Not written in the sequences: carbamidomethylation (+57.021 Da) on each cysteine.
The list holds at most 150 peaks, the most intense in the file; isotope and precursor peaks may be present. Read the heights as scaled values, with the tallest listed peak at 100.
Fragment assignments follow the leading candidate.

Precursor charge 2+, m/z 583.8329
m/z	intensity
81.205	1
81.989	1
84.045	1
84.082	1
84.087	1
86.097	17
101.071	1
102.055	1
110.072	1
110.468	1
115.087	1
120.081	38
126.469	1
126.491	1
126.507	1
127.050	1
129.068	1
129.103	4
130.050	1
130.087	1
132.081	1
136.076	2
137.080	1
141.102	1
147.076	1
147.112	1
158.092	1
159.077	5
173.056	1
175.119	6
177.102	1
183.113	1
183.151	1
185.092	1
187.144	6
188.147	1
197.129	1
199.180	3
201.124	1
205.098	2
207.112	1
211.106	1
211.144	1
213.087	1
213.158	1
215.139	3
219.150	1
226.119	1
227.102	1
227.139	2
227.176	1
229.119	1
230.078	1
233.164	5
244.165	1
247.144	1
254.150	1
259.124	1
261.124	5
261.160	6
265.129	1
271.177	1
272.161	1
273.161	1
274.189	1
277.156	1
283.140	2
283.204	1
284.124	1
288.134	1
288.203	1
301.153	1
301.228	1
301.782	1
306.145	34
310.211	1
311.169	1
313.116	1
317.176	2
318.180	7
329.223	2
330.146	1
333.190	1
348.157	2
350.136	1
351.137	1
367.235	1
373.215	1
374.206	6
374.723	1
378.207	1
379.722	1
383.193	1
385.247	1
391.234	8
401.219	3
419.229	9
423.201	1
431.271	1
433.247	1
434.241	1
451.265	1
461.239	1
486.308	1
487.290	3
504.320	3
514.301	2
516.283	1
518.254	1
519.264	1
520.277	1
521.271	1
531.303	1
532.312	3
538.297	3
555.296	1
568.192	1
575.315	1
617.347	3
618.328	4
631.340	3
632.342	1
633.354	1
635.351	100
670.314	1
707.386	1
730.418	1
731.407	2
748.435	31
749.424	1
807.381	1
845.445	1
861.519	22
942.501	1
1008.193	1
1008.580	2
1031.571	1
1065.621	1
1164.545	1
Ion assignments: 635.35 y5; 120.08 imm. F; 306.15 b3; 748.44 y6; 861.52 y7; 86.10 imm. L/I; 419.23 b4; 391.23 a4; 318.18 y5 2+; 261.16 internal-FL; 175.12 y1; 159.08 b2; 233.16 internal-FL-CO; 618.33 y5-NH3; 504.32 a5; 538.30 y4; 199.18 internal-LL-CO; 401.22 b4-H2O; 532.31 b5; 1008.58 y8; 348.16 internal-PSY; 514.30 b5-H2O; 136.08 imm. Y; 205.10 internal-GF; 731.41 y6-NH3; 227.18 internal-LL; 288.13 b3-H2O; 461.24 internal-LPSY; 730.42 y6-H2O; 183.15 internal-LP-CO; 434.24 y3-NH3; 271.18 y2-NH3; 185.09 internal-PS; 288.20 y2; 451.27 y3; 575.32 precursor-NH3 2+; 330.15 internal-PSY-H2O; 211.14 internal-LP; 177.10 internal-GF-CO; 374.72 y6 2+; 521.27 y4-NH3; 277.16 internal-YL; 158.09 y1-NH3; 137.08 imm. Y isotope
Potential peptides:
1. TGFLLPSYLR, probability 99%
Matched intensity: 79%
Bonds covered: 8 of 9
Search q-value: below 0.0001
Source protein: Protein SSH4 (SMACR_08383, A0A8S8ZRV3)
Location: 121-130
Precursor neutral mass: 1165.651 Da
Order taken from the database: T1-G2

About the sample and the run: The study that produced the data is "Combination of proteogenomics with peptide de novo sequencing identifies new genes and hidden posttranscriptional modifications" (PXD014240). The biological source of the sample is Sordaria macrospora. Recorded for this sample: strain: R19027 (wild type); genotype: wild type; genome: PRJNA391581; material: mycelium; time: 7 days; medium: BMM liquid medium; method: trypsin digestion, pH 8. The peptides result from digestion with trypsin.